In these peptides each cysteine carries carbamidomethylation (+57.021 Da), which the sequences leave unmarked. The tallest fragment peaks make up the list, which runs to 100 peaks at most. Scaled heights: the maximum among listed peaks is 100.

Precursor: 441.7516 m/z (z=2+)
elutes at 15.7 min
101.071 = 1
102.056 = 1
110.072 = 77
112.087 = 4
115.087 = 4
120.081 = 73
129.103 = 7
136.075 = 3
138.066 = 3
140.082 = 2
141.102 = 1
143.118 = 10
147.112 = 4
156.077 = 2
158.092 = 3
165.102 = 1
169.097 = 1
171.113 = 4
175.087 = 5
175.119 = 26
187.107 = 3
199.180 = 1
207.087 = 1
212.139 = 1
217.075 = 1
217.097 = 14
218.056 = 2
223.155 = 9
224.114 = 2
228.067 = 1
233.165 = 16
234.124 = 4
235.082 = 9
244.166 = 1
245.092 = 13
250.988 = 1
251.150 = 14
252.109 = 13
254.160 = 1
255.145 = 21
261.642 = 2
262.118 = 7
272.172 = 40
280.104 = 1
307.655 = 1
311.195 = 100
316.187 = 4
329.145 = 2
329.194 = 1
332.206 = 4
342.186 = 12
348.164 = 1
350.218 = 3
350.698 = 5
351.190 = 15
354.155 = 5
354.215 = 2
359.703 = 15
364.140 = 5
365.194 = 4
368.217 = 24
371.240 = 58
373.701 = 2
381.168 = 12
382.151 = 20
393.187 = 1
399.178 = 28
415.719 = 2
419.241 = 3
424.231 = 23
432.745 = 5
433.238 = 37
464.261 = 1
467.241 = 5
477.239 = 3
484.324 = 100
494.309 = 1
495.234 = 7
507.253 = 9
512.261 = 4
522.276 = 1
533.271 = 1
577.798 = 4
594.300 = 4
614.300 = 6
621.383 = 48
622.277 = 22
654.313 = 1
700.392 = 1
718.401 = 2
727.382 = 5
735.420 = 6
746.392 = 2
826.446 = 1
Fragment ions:
- 484.324: y4
- 311.195: y5++
- 110.072: imm(H)
- 120.081: imm(F)
- 371.240: y3
- 621.383: y5
- 272.172: y2
- 433.238: p-NH3++
- 399.178: b3
- 175.119: y1
- 368.217: y6++
- 255.145: y2-NH3
- 382.151: b3-NH3
- 359.703: y6-NH3++
- 251.150: internal-HL
- 252.109: internal-NH
- 245.092: b2-NH3
- 381.168: b3-H2O
- 223.155: internal-HL-CO
- 262.118: b2
- 495.234: b4-NH3
- 735.420: y6
- 432.745: p-H2O++
- 594.300: b5-NH3
- 234.124: a2
- 512.261: b4
- 365.194: internal-NHL
- 112.087: imm(R-NH3)
- 350.218: internal-HLV
- 158.092: y1-NH3
- 224.114: internal-NH-CO
- 718.401: y6-NH3
- 354.215: y3-NH3
- 464.261: internal-NHLV
- 254.160: y2-H2O
ID: FNHLVPR
Probability: 0.99
Other candidates: none in contention
Molecular formula: C41H63N13O9
Share of listed intensity explained: 76%
Bond coverage: 6 of 6
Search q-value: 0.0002
From protein: Protein farnesyltransferase subunit beta (Fntb, Q8K2I1)
Species: Mus musculus
Observed mass: 881.489 Da

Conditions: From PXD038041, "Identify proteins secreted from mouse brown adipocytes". Species of origin: Mus musculus. Conditions of this sample: strain: immortalized brown preadipocytes; material: conditioned medium of differentiated brown adipocytes; medium: serum-free medium, 24 h; extract: 3-kDa concentrated secreted proteins, in-gel tryptic digest. The proteins were cleaved with trypsin. Data acquired on Q Exactive.